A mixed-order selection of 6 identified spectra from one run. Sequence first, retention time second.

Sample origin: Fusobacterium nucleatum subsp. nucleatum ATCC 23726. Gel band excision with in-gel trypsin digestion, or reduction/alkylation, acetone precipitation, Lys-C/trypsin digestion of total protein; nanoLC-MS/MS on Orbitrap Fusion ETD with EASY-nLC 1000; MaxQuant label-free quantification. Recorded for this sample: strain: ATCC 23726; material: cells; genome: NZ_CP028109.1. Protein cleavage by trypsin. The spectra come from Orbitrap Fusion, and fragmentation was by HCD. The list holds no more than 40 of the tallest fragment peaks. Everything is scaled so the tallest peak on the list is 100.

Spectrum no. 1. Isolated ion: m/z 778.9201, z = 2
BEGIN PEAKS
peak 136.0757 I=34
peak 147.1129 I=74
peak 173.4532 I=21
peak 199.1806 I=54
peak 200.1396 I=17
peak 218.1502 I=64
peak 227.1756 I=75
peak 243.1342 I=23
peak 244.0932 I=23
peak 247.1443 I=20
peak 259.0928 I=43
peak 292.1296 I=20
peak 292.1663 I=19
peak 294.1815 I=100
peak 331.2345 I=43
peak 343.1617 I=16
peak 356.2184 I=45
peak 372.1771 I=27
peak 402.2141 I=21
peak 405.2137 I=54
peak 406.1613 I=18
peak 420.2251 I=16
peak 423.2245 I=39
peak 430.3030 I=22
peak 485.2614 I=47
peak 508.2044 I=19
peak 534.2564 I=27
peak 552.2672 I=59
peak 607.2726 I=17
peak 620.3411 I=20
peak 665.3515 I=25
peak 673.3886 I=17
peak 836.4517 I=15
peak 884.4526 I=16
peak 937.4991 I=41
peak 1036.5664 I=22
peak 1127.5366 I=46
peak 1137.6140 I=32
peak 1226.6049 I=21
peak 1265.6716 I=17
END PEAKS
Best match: KYQTVTYNEVLAK
How sure: secure, 99%
Peak assignments: {"147.1129": "y1", "218.1502": "y2", "331.2345": "y3", "430.3030": "y4", "673.3886": "y6", "836.4517": "y7", "937.4991": "y8", "1036.5664": "y9", "1137.6140": "y10", "1265.6716": "y11", "292.1663": "b2", "420.2251": "b3", "620.3411": "b5", "884.4526": "b7", "1127.5366": "b9", "1226.6049": "b10", "200.1396": "y2-H2O", "402.2141": "b3-H2O", "244.0932": "internal NE", "292.1296": "internal YQ", "343.1617": "internal NEV", "508.2044": "internal TYNE", "136.0757": "Y immonium"}
tR = 62.0 min

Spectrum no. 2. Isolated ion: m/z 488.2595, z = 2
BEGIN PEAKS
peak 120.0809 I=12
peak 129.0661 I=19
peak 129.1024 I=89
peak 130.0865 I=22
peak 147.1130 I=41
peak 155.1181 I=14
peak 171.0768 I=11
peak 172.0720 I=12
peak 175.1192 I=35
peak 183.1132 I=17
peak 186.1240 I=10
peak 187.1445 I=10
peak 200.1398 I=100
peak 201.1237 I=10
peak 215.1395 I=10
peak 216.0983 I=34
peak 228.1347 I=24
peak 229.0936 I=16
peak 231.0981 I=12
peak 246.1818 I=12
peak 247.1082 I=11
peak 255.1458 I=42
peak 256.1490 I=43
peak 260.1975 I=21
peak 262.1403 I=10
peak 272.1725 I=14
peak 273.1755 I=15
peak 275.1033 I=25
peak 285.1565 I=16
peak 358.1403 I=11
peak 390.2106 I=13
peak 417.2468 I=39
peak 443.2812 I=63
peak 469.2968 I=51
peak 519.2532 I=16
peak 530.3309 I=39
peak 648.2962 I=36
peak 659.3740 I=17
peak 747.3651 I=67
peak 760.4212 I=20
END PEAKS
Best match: TNTEIGNVK
How sure: secure, 99%
Peak assignments: {"147.1130": "y1", "246.1818": "y2", "417.2468": "y4", "530.3309": "y5", "659.3740": "y6", "760.4212": "y7", "216.0983": "b2", "129.1024": "y1-H2O", "130.0865": "y1-NH3", "285.1565": "internal IGN"}
tR = 35.8 min

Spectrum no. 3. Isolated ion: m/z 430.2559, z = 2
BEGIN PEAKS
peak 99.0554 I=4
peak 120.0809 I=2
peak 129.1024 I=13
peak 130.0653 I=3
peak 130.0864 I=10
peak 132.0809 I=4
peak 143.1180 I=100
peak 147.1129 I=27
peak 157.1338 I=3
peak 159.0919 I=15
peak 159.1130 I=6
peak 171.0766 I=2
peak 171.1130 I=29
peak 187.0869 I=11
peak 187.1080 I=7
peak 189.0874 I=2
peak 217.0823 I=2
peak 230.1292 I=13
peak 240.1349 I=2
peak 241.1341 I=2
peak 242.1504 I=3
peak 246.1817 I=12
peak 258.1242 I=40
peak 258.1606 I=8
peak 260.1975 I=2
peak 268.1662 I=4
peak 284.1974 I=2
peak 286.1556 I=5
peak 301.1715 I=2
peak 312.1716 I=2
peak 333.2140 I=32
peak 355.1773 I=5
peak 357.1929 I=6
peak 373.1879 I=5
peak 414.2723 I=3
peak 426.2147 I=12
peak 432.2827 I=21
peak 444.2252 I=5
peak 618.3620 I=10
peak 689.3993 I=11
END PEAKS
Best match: GLAWVSVK
How sure: secure, 99%
Peak assignments: {"147.1129": "y1", "246.1817": "y2", "333.2140": "y3", "432.2827": "y4", "618.3620": "y5", "689.3993": "y6", "171.1130": "b2", "242.1504": "b3", "129.1024": "y1-H2O", "130.0864": "y1-NH3", "414.2723": "y4-H2O", "301.1715": "y5-NH3 2+", "143.1180": "a2", "159.1130": "internal VS-CO", "187.1080": "internal VS", "230.1292": "internal AW-CO", "258.1242": "internal AW", "258.1606": "internal WV-CO", "286.1556": "internal WV", "355.1773": "internal WVS-H2O", "357.1929": "internal AWV", "373.1879": "internal WVS", "444.2252": "internal AWVS", "159.0919": "W immonium"}
tR = 77.2 min

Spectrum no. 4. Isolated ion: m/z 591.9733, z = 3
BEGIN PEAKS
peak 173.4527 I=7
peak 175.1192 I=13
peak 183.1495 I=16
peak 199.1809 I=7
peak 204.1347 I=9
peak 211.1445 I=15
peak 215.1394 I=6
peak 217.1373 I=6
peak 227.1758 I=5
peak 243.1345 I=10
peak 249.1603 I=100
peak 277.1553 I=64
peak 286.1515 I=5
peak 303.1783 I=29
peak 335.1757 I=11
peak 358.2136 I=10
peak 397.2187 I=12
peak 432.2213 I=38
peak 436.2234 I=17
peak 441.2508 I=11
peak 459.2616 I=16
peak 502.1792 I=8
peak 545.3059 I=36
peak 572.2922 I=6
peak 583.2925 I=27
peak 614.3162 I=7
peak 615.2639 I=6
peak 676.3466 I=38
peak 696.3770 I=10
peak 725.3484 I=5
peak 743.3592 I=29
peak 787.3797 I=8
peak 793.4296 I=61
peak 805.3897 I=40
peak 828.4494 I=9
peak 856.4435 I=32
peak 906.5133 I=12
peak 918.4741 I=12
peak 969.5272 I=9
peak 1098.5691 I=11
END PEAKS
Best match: KINEEEILEMLEGAR
How sure: secure, 99%
Peak assignments: {"175.1192": "y1", "303.1783": "y3", "432.2213": "y4", "545.3059": "y5", "676.3466": "y6", "805.3897": "y7", "918.4741": "y8", "614.3162": "b5", "743.3592": "b6", "856.4435": "b7", "969.5272": "b8", "1098.5691": "b9", "286.1515": "y3-NH3", "787.3797": "y7-H2O", "572.2922": "y10-NH3 2+", "725.3484": "b6-H2O", "828.4494": "a7", "199.1809": "internal IL-CO", "215.1394": "internal EI-CO", "227.1758": "internal IL", "243.1345": "internal EI", "502.1792": "internal NEEE"}
tR = 116.3 min

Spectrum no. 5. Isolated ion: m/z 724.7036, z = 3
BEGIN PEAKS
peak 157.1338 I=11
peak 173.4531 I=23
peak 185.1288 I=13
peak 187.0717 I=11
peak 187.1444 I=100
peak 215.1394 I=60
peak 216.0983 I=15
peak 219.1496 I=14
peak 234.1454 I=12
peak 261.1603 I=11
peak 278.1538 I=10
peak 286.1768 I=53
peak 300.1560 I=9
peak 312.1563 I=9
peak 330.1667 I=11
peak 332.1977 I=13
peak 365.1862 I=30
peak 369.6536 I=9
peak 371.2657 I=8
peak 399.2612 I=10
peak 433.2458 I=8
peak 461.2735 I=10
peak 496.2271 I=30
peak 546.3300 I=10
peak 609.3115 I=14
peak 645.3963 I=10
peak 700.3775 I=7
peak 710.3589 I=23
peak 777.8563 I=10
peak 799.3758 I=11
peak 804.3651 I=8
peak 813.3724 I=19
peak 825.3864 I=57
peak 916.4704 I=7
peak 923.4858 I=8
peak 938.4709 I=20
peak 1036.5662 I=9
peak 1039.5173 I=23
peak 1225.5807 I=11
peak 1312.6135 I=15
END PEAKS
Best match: TLAIFVSQSGETIDTLMSMK
How sure: secure, 99%
Peak assignments: {"278.1538": "y2", "365.1862": "y3", "496.2271": "y4", "609.3115": "y5", "710.3589": "y6", "825.3864": "y7", "938.4709": "y8", "1039.5173": "y9", "1225.5807": "y11", "1312.6135": "y12", "215.1394": "b2", "286.1768": "b3", "399.2612": "b4", "546.3300": "b5", "645.3963": "b6", "187.1444": "a2", "371.2657": "a4", "157.1338": "internal LA-CO", "185.1288": "internal LA", "187.0717": "internal GE", "216.0983": "internal SQ", "261.1603": "internal IF", "312.1563": "internal TID-H2O", "330.1667": "internal TID", "332.1977": "internal AIF"}
tR = 127.8 min

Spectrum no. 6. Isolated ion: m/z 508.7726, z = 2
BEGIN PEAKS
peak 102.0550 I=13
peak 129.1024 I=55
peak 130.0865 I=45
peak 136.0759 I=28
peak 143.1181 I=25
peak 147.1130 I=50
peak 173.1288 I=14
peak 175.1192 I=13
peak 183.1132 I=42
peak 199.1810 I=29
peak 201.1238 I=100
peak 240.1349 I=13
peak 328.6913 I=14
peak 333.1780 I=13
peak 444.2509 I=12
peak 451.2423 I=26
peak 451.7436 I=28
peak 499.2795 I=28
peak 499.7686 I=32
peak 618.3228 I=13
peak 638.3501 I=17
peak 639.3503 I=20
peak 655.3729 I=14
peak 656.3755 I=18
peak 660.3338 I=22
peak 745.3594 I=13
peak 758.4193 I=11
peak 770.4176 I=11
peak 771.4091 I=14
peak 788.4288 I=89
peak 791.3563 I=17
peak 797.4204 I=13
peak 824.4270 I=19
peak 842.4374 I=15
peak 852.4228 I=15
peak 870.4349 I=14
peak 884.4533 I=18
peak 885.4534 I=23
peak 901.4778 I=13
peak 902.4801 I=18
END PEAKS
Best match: EVGIREGEK
How sure: secure, 99%
Peak assignments: {"147.1130": "y1", "333.1780": "y3", "618.3228": "y5", "788.4288": "y7", "444.2509": "y8 2+", "870.4349": "b8", "129.1024": "y1-H2O", "130.0865": "y1-NH3", "770.4176": "y7-H2O", "771.4091": "y7-NH3", "852.4228": "b8-H2O", "102.0550": "a1", "201.1238": "a2", "842.4374": "a8", "499.7686": "parent-H2O 2+"}
tR = 28.8 min